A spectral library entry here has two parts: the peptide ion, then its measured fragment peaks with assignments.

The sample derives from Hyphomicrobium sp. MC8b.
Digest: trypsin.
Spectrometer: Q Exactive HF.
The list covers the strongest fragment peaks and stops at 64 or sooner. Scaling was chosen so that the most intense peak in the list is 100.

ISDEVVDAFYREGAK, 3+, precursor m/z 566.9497
m/z 1056.508 intensité 100 [y9]
m/z 332.108 intensité 80 [internal SDE]
m/z 941.483 intensité 77 [y8]
m/z 1155.578 intensité 73 [y10]
m/z 245.076 intensité 72
m/z 203.066 intensité 64
m/z 120.081 intensité 53 [immonium F]
m/z 199.180 intensité 52
m/z 634.342 intensité 50
m/z 201.123 intensité 37 [b2]
m/z 870.449 intensité 31 [y7]
m/z 173.128 intensité 31 [a2]
m/z 572.282 intensité 28
m/z 928.416 intensité 27
m/z 388.160 intensité 27
m/z 723.382 intensité 25 [y6]
m/z 217.081 intensité 24
m/z 813.388 intensité 23
m/z 400.228 intensité 22
m/z 344.143 intensité 20 [internal DEV]
m/z 501.246 intensité 20
m/z 1027.489 intensité 20
m/z 227.175 intensité 19
m/z 912.424 intensité 19
m/z 431.175 intensité 16 [internal SDEV]
m/z 792.381 intensité 16
m/z 157.060 intensité 15
m/z 129.102 intensité 15 [y1-H2O]
m/z 130.086 intensité 15 [y1-NH3]
m/z 905.465 intensité 15
m/z 147.112 intensité 15 [y1]
m/z 229.118 intensité 14
m/z 314.097 intensité 14 [internal SDE-H2O]
m/z 705.375 intensité 13 [y6-H2O]
m/z 175.118 intensité 13
m/z 233.164 intensité 13
m/z 578.288 intensité 13 [y10 2+]
m/z 1039.485 intensité 13 [y9-NH3]
m/z 171.149 intensité 13
m/z 215.102 intensité 13
m/z 256.092 intensité 12
m/z 724.370 intensité 12
m/z 978.470 intensité 12
m/z 263.101 intensité 11
m/z 706.367 intensité 11
m/z 1254.642 intensité 11 [y11]
m/z 183.113 intensité 11 [b2-H2O]
m/z 863.441 intensité 11
m/z 269.147 intensité 11
m/z 913.413 intensité 10
m/z 731.404 intensité 10
m/z 175.071 intensité 10
m/z 924.461 intensité 9 [y8-NH3]
m/z 317.673 intensité 6
m/z 185.055 intensité 6
m/z 274.102 intensité 5
m/z 1255.627 intensité 5
m/z 370.151 intensité 5
m/z 434.241 intensité 5
m/z 560.316 intensité 5 [y5]
m/z 403.182 intensité 5
m/z 275.171 intensité 5 [y3]
m/z 853.414 intensité 5 [y7-NH3]
m/z 136.075 intensité 5 [immonium Y]
Chance of being right: 99%